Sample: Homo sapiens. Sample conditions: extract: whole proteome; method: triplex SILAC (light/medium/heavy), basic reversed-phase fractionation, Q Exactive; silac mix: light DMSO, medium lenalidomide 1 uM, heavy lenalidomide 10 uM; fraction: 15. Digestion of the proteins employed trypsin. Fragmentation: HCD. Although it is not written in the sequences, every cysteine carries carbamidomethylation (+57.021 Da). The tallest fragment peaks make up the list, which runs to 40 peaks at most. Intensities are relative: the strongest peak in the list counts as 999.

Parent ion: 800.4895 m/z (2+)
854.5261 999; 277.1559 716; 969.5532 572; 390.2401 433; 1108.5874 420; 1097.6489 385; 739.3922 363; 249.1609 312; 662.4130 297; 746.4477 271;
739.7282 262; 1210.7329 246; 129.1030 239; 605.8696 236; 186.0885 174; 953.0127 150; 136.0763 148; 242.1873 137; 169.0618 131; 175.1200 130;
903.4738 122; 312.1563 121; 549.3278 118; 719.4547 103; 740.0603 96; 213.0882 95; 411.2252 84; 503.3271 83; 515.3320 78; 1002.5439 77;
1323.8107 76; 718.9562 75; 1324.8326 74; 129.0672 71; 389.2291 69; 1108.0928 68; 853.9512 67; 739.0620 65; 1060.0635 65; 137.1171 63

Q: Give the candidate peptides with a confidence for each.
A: YLILKDPNKQVIR
Confidence: 0.99

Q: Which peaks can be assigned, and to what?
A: y(1) = 175.1200, y(4) = 515.3320, y(7) = 854.5261, y(8) = 969.5532, y(9) = 1097.6489, y(9)^2 = 549.3278, y(10) = 1210.7329, y(10)^2 = 605.8696, y(11) = 1323.8107, y(11)^2 = 662.4130, y(12)^2 = 718.9562, b(2) = 277.1559, b(3) = 390.2401, b(4) = 503.3271, b(6) = 746.4477, a(2) = 249.1609, int(DP) = 213.0882, int(LK) = 242.1873, imm Y = 136.0763, y(12)^2 isotope = 719.4547

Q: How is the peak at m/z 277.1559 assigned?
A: m/z 277.1559, ion b(2), the first 2 residues (YL), charge 1+.

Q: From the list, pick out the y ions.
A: y1, y4, y7, y8, y9, y10, y11 and y12.

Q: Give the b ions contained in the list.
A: b2, b3, b4 and b6.

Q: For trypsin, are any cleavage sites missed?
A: 2; cleavage was missed after K5 and K9.